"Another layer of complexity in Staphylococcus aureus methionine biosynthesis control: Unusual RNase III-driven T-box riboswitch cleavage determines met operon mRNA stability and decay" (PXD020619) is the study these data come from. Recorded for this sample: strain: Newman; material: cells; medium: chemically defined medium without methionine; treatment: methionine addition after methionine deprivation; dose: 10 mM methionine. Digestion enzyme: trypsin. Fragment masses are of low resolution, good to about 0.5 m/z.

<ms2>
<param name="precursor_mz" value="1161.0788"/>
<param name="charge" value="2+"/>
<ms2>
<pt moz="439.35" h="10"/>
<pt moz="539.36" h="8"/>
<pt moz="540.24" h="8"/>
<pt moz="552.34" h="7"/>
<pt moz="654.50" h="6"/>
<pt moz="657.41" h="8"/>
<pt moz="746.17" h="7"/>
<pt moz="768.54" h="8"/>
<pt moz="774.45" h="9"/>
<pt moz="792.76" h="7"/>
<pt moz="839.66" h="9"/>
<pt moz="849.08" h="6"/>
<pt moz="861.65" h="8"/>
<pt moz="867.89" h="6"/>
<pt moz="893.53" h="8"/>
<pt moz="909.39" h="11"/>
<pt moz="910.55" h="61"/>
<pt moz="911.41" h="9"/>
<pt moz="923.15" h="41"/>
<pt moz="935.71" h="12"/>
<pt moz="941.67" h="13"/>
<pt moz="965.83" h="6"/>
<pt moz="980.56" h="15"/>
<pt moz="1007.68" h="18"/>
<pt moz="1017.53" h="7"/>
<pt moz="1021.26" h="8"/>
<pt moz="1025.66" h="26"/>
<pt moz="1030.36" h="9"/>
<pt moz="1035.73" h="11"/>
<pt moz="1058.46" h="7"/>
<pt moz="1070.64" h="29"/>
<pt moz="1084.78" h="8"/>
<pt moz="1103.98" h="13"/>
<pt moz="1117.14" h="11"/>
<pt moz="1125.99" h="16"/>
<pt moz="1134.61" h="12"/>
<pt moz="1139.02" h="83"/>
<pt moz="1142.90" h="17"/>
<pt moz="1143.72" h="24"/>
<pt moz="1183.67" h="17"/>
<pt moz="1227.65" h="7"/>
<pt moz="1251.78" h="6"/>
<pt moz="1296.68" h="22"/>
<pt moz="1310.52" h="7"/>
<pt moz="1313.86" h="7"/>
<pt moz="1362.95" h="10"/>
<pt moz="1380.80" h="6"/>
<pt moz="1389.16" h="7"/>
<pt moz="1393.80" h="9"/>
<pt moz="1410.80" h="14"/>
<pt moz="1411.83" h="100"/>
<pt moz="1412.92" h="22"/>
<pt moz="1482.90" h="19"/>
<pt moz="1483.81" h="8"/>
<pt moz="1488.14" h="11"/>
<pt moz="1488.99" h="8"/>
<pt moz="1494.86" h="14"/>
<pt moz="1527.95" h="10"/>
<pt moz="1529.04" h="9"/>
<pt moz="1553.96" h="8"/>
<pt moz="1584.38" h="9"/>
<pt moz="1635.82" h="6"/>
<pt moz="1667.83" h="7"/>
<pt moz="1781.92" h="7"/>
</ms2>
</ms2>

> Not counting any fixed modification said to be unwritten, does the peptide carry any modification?
The answer is yes: a heavy SILAC label on R5 and a heavy SILAC label on K22.

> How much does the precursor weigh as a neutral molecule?
Evaluating 2 × (m/z − 1.00728) gives 2320.143 Da.

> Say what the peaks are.
439.35,y5
654.50,y7
768.54,y8
839.66,y9
910.55,y10
1025.66,y11
1251.78,y13
1380.80,y14
1494.86,y15
923.15,y18²⁺
980.56,y19²⁺
941.67,b8
1070.64,b9
1183.67,b10
1296.68,b11
1411.83,b12
1482.90,b13
1553.96,b14
1667.83,b15
1781.92,b16
893.53,y10-NH3
1007.68,y11-H2O
1362.95,y14-H2O
1393.80,b12-H2O
911.41,y10 M+1
1412.92,b12 M+1
1483.81,b13 M+1

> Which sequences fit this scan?
TMEDR[Label:13C(6)15N(4)]LANEILDAANNTGGAVK[Label:13C(6)15N(2)] [0.99]

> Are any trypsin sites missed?
Count: 0.

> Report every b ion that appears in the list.
b8, b9, b10, b11, b12, b13, b14, b15 and b16.

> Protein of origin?
Small ribosomal subunit protein uS7 (rpsG, A6QEJ8), residues 115 to 136.

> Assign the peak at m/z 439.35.
The signal at m/z 439.35 is annotated y5: the last 5 residues (GGAVK), charge 1+.